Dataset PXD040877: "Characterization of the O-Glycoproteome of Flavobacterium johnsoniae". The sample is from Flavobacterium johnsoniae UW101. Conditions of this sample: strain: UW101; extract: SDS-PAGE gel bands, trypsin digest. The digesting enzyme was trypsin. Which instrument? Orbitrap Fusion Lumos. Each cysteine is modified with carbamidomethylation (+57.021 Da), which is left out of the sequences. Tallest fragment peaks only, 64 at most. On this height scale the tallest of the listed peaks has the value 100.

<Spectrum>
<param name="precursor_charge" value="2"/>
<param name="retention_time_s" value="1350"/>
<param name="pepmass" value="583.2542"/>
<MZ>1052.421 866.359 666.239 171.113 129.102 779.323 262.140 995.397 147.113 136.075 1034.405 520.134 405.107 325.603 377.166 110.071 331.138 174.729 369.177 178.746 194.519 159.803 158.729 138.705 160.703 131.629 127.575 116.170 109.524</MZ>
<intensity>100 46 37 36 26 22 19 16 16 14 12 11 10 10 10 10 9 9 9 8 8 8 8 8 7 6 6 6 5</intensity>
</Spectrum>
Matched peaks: y1 147.11, y2 262.14, y3 377.17, y5 666.24, y6 779.32, y7 866.36, y8 995.40, y9 1052.42, b2 171.11, y1-H2O 129.10, y9-H2O 1034.41, b4-H2O 369.18, internal CED 405.11, internal CEDD 520.13
Suggested sequence: IGESICEDDK - high
Mods: only the fixed ones; Molecular formula: C46H76N12O21S; Theoretical neutral mass: 1164.4969 Da; Matched intensity: 75%; Bonds covered: 8 of 9; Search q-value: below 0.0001; Species: Flavobacterium johnsoniae; Observed mass: 1164.494 Da; Order taken from the database: C6-E7